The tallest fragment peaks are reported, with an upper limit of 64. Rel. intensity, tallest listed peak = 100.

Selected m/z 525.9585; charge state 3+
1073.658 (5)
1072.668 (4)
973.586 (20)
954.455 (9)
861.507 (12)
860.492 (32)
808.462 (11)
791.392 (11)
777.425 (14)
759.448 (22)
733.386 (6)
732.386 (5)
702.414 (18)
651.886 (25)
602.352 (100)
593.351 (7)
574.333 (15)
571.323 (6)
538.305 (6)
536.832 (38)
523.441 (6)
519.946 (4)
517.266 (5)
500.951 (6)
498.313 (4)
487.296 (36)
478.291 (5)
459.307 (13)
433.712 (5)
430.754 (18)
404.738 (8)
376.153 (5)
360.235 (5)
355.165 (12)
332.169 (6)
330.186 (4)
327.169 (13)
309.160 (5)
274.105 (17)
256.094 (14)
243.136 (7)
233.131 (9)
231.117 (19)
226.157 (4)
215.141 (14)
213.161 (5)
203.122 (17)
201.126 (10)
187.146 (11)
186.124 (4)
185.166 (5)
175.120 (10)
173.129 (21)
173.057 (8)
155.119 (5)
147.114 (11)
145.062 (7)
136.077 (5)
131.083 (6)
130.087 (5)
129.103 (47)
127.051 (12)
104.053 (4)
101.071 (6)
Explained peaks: y1 at 147.114, y3 at 360.235, y4 at 459.307, y5 at 574.333, y7 at 759.448, y8 at 860.492, y8++ at 430.754, y9 at 973.586, y9++ at 487.296, y10++ at 536.832, y11++ at 602.352, y12++ at 651.886, y13++ at 702.414, b2 at 173.057, b3 at 274.105, y1-H2O at 129.103, y1-NH3 at 130.087, y9-H2O++ at 478.291, y11-H2O++ at 593.351, b3-H2O at 256.094, b4-H2O at 355.165, a2 at 145.062, internal-TV-CO at 173.129, internal-VI-CO at 185.166, internal-GK at 186.124, internal-IT-CO at 187.146, internal-TV at 201.126, internal-VM-CO at 203.122, internal-VI at 213.161, internal-IT at 215.141, internal-VM at 231.117, internal-VMV at 330.186, imm(M) at 104.053
Top hit: GDTVMVITGKDVGRK (high, 99%)
Mods: none | Theoretical neutral mass: 1574.8450 Da | Share of listed intensity explained: 73% | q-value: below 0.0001 | Observed mass: 1574.854 Da

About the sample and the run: Source species: Acididesulfobacillus acetoxydans. Experimental condition: strain: DSM 29876; material: cells; medium: anoxic basal medium with glycerol and yeast extract; time: mid-exponential phase; treatment: sulfate as electron acceptor (20 mM sulfate). Protein digestion was performed with trypsin. Tandem mass spectra were obtained on Orbitrap Exploris 480 by means of HCD fragmentation.